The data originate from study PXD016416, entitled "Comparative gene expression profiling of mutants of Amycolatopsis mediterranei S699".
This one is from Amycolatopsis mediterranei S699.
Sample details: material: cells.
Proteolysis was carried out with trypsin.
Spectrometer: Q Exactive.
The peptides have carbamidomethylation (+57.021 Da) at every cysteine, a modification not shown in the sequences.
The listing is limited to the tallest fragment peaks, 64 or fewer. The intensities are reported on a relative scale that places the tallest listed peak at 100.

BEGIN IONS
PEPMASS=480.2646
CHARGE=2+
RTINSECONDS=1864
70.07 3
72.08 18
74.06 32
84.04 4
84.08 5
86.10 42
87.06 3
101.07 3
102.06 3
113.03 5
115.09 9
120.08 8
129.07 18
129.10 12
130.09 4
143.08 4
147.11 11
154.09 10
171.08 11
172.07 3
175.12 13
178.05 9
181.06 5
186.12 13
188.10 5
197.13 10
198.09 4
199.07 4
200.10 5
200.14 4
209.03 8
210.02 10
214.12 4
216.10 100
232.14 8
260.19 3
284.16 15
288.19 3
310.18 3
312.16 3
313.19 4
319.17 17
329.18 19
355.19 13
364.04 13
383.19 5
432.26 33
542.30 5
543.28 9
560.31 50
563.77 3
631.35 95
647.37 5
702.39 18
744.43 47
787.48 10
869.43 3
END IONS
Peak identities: 175.12 -> y1 | 232.14 -> y2 | 319.17 -> y3 | 432.26 -> y4 | 560.31 -> y5 | 631.35 -> y6 | 744.43 -> y7 | 216.10 -> b2 | 329.18 -> b3 | 542.30 -> y5-H2O | 543.28 -> y5-NH3 | 198.09 -> b2-H2O | 199.07 -> b2-NH3 | 312.16 -> b3-NH3 | 383.19 -> b4-NH3 | 74.06 -> a1 | 188.10 -> a2 | 200.10 -> int AQ | 313.19 -> int LAQ | 84.04 -> Imm-Q-NH3 | 86.10 -> Imm-L/I | 87.06 -> Imm-N | 101.07 -> Imm-Q
Peptide matches:
* TNLAQLSGR, probability 0.90
Formula: C39H70N14O14
Precursor mass error: -5.1 ppm
Source protein: Circadian input-output histidine kinase CikA (RAM_34820, A0A9R0P368)
Residues: 901-909
Organism: Amycolatopsis mediterranei